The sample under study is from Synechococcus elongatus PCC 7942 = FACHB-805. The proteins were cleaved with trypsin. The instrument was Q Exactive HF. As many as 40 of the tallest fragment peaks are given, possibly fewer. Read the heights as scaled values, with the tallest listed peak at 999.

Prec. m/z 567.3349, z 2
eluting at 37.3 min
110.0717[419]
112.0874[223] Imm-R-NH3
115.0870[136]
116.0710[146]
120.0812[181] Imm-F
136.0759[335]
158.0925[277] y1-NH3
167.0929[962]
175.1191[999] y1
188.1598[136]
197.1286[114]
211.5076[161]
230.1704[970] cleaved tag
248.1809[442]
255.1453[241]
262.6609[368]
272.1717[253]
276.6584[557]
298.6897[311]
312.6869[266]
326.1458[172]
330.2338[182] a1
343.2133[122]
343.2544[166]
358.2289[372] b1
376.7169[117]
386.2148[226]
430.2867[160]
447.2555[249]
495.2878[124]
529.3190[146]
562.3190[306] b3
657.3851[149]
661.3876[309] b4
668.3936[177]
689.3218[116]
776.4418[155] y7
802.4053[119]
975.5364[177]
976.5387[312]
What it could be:
1. [TMT6plex]-QGFVLGQR (98%)
Modified residues: a TMT 6/10/11-plex tag on the N-terminus
Elemental formula: C48[13C]4H85N14[15N]O13
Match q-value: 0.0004